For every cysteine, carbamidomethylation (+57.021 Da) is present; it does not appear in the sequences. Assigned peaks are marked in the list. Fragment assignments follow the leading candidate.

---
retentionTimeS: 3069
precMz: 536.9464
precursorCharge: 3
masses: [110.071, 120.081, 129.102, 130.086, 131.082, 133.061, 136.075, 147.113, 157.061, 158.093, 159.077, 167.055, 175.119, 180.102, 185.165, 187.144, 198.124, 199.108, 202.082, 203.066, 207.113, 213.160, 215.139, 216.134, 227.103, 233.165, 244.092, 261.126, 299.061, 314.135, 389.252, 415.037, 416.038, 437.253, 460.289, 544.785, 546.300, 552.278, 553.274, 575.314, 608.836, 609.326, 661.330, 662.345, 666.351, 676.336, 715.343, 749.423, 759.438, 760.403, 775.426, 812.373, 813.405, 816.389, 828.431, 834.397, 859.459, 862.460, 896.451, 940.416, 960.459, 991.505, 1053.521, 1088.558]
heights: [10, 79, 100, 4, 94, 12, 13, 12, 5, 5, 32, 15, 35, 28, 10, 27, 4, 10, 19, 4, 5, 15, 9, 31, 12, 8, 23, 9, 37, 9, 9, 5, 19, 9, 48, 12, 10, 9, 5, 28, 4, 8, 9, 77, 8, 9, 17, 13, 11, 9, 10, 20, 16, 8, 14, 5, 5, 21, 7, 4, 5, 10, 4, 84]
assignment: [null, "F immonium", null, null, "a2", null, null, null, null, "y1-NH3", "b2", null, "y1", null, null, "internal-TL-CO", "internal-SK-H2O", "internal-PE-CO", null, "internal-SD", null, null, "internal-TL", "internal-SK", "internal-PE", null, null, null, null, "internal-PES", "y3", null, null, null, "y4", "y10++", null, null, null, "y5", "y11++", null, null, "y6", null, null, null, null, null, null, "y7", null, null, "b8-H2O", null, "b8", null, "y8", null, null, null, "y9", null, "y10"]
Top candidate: SAFSKPESISDATLR
ID confidence: 99%
Modifications: none
Elemental formula: C69H113N19O25
Monoisotopic mass: 1607.8155 Da
Backbone bonds with an ion: 11 of 14
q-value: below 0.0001
Species: Solanum lycopersicum
Observed mass: 1607.817 Da

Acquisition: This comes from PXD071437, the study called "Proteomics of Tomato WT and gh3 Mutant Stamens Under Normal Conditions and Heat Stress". The material is from Solanum lycopersicum. The sample: strain: Micro-Tom; material: stamens from 10 mm floral buds. The proteins underwent trypsin digestion. Spectrometer: Q Exactive.